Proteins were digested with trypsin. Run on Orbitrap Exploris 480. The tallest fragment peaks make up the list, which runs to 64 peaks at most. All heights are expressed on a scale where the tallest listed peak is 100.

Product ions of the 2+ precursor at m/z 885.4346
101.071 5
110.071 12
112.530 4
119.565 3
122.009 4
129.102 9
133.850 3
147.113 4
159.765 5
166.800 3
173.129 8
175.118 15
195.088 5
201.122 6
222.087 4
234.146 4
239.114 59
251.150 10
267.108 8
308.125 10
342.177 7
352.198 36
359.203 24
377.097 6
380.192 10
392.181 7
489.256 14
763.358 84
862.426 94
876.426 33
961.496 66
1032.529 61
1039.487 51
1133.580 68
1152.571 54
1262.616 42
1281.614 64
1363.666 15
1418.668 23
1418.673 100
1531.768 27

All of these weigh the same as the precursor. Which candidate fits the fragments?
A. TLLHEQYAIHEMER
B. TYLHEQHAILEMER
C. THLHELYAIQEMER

Result: C, THLHELYAIQEMER. Count of matched b and y ions: 1 for A, 1 for B and 10 for C.

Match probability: 0.99
Peak labels:
101.071  Q immonium
110.071  H immonium
175.118  y1
239.114  b2
251.150  int HL
267.108  int HE
352.198  b3
380.192  int LHE
489.256  b4
876.426  y7
1039.487  y8
1152.571  y9
1281.614  y10
1418.673  y11
1531.768  y12